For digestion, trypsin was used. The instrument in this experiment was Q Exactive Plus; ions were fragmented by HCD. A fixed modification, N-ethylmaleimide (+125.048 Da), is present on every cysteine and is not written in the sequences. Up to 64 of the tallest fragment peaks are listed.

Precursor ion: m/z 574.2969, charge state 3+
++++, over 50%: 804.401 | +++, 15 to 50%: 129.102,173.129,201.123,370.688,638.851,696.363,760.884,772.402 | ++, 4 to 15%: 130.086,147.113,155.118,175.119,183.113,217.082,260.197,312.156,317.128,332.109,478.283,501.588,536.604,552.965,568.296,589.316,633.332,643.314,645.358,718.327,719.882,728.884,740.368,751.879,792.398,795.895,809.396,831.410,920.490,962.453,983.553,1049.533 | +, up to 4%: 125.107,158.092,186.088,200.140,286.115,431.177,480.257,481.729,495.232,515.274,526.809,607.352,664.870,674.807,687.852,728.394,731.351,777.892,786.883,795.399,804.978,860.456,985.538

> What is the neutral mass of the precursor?
Evaluating 3 × (m/z − 1.00728) gives 1719.869 Da.

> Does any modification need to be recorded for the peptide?
Yes, it has oxidation on M9.

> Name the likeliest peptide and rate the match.
LSEDVKEKM[+15.9949]EQQLK, very strong, 99%

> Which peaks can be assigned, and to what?
y13 2+ 804.401, y12 2+ 760.884, y13-CH4SO 2+ 772.402, a2 173.129, y1-H2O 129.102, y11 2+ 696.363, y10 2+ 638.851, b2 201.123, y13 3+ 536.604, y12-CH4SO 2+ 728.884, precursor-CH4SO 3+ 552.965, y9 2+ 589.316, y13-NH3 2+ 795.895, y1 147.113, b2-H2O 183.113, internal SED 332.109, precursor-H2O 3+ 568.296, y12-H2O 2+ 751.879, y1-NH3 130.086, internal SE 217.082, y6 792.398, y8 1049.533, y5 645.358, y7 920.490, b3-H2O 312.156, y2 260.197, y13-H2O 2+ 795.399, y6-CH4SO 728.394, internal SEDV 431.177, y11-NH3 2+ 687.852, y8-CH4SO 985.538, b12 2+ 731.351